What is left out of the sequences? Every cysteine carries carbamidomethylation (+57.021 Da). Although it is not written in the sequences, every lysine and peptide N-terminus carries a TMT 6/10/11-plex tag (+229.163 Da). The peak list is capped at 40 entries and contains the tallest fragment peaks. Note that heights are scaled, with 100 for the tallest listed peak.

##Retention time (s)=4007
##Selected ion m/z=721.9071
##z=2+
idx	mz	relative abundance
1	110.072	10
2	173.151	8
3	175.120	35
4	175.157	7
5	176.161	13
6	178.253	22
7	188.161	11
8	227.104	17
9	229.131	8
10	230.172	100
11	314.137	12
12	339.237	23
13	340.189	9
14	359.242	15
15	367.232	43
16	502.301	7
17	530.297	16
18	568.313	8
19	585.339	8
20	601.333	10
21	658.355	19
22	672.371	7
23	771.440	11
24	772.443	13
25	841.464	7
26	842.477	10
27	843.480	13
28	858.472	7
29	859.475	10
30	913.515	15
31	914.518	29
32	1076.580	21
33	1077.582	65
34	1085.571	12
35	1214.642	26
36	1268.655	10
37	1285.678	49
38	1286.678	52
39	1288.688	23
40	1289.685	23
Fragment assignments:
ion	m/z
y1 +R	175.12
y3 +LA	359.24
y5 +PE	585.34
y6 +S	672.37
y8 +GI	842.48
y9 +A	913.52
y10 +Y	1076.58
b1 +H	367.23
b2 +Y	530.30
b3 +A	601.33
b4 +G	658.36
b5 +I	771.44
b6 +S	858.47
y2-NH3	229.13
y5-NH3	568.31
a1	339.24
a2	502.30
int(SPE)	314.14
int(PEL)	340.19
immonium H	110.07
whole tag	230.17
First choice: HYAGISPELAR (99%)
Modifications: only the fixed ones | Error: +8.0 ppm | Matched intensity: 49% | Cleavages seen: 8 of 10 | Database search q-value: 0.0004 | Species: Desulfitobacterium hafniense | Measured neutral mass: 1441.800 Da | Residues the ladder does not order: P7-E8, L9-A10

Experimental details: The biological material was derived from Desulfitobacterium hafniense DCB-2. Conditions of this sample: strain: DCB-2; material: cells; extract: OFF-Gel peptide fraction; fraction: 09. Peptides were produced with trypsin as the protease. Acquired on Orbitrap Fusion Lumos with HCD.